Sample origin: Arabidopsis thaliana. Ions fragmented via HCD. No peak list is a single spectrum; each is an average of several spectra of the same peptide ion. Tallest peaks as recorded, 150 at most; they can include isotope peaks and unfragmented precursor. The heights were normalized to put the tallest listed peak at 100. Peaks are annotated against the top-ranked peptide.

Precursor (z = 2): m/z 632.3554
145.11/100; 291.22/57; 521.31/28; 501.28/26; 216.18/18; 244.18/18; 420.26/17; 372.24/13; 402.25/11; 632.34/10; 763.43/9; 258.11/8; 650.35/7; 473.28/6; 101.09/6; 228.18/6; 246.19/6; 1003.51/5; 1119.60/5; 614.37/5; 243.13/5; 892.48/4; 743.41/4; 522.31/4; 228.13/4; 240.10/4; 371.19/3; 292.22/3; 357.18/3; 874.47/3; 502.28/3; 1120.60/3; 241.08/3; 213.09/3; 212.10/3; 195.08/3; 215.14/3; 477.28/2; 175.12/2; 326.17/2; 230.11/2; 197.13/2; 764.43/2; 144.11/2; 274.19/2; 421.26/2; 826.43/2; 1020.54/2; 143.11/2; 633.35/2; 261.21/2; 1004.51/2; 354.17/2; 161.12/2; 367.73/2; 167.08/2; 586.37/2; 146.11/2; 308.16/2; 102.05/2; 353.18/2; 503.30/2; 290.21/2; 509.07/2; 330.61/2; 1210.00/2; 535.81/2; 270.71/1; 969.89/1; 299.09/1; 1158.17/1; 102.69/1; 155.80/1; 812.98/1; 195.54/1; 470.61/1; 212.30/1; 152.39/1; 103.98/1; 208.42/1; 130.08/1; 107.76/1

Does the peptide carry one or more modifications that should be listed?
Yes. To be listed: an iTRAQ 4-plex tag on the N-terminus and an iTRAQ 4-plex tag on K8.

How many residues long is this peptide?
Its length is 8 residues.

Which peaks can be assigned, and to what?
  291.22 y1
  420.26 y2
  521.31 y3
  650.35 y4
  763.43 y5
  892.48 y6
  1020.54 y7
  244.18 b1
  372.24 b2
  501.28 b3
  743.41 b5
  274.19 y1-NH3
  402.25 y2-H2O
  503.30 y3-H2O
  632.34 y4-H2O
  874.47 y6-H2O
  1003.51 y7-NH3
  216.18 a1
  473.28 a3
  215.14 internal EL-CO
  230.11 internal QE-CO
  240.10 internal QE-H2O
  243.13 internal EL
  258.11 internal QE
  353.18 internal QEL-H2O
  371.19 internal QEL
  102.05 imm. E
  145.11 intact tag
  146.11 intact tag isotope
  292.22 y1 isotope
  421.26 y2 isotope
  502.28 b3 isotope
  522.31 y3 isotope
  764.43 y5 isotope
  1004.51 y7-NH3 isotope

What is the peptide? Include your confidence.
[iTRAQ4plex]-VQELETEK[iTRAQ4plex]
How sure: 99%
Alternative assignments: n/a

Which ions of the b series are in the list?
b1, b2, b3 and b5.

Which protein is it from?
Glucose-1-phosphate adenylyltransferase large subunit 1, chloroplastic (ADG2, P55229), residues 77 to 84.

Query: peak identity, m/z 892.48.
m/z 892.48 is assigned as y6, that is, the last 6 residues (ELETEK), charge 1+.